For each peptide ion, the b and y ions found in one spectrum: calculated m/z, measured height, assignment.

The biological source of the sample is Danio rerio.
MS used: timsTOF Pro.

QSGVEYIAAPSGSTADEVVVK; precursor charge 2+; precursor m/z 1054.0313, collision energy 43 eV
1330.685;22 "y14"
1259.648;19 "y13"
1188.611;56 "y12"
1160.558;19 "b12"
1091.558;19 "y11"
919.452;80 "b9"
860.472;24 "y8"
848.415;65 "b8"
777.378;96 "b7"
688.388;74 "y6"
664.294;20 "b6"
573.361;50 "y5"
501.230;69 "b5"
372.188;100 "b4"
345.250;61 "y3"
246.181;48 "y2"

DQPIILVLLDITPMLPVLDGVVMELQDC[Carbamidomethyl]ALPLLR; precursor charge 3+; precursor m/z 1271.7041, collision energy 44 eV
1675.970;10 "b15"
1404.739;5 "y25++"
1347.226;4 "y24++"
1334.793;13 "b12"
1327.704;5 "y11"
1290.684;9 "y23++"
1240.160;9 "y22++"
1233.745;12 "b11"
1120.661;24 "b10"
1085.577;12 "y9"
1069.571;10 "y19++"
1005.634;5 "b9"
957.519;22 "y8"
892.550;24 "b8"
857.455;4 "y15++"
842.492;15 "y7"
828.944;30 "y14++"
779.466;25 "b7"
779.410;21 "y13++"
729.876;19 "y12++"
682.461;14 "y6"
680.398;27 "b6"
611.424;10 "y5"
599.834;22 "y10++"
567.314;18 "b5"
498.340;100 "y4"
454.230;15 "b4"
401.287;5 "y3"
288.203;30 "y2"
244.093;17 "b2"

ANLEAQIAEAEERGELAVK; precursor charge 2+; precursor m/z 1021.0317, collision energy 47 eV
1542.812;35 "y14"
1414.754;16 "y13"
1301.670;62 "y12"
1230.632;15 "y11"
1140.553;35 "b11"
1101.590;57 "y10"
1030.553;49 "y9"
1011.511;35 "b10"
940.473;26 "b9"
901.510;29 "y8"
811.431;44 "b8"
772.468;40 "y7"
740.394;16 "b7"
627.310;16 "b6"
616.366;35 "y6"
499.251;63 "b5"
430.302;100 "y4"
428.214;68 "b4"
317.218;54 "y3"
299.171;49 "b3"

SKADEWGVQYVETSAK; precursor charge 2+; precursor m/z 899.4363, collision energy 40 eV
1267.632;100 "y11"
1263.600;19 "b11"
1081.552;69 "y10"
1024.531;14 "y9"
1001.469;12 "b9"
925.463;15 "y8"
873.410;36 "b8"
774.342;53 "b7"
717.320;50 "b6"
634.341;45 "y6"
535.272;41 "y5"
531.241;38 "b5"
406.230;47 "y4"
402.198;31 "b4"
305.182;36 "y3"

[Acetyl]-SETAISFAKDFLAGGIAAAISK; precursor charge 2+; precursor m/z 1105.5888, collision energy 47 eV
787.467;95 "y9"
730.446;91 "y8"
560.340;55 "y6"
544.261;77 "b5"
489.303;23 "y5"
431.177;66 "b4"
418.266;100 "y4"

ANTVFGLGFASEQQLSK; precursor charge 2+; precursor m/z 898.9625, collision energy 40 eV
1510.790;10 "y14"
1411.722;15 "y13"
1264.653;13 "y12"
1207.632;28 "y11"
1094.548;40 "y10"
1037.526;65 "y9"
907.467;13 "b9"
890.458;56 "y8"
819.421;45 "y7"
760.399;70 "b8"
732.389;15 "y6"
703.377;26 "b7"
603.346;42 "y5"
590.293;45 "b6"
533.272;83 "b5"
475.287;81 "y4"
386.203;100 "b4"
347.229;53 "y3"
287.135;53 "b3"
234.145;38 "y2"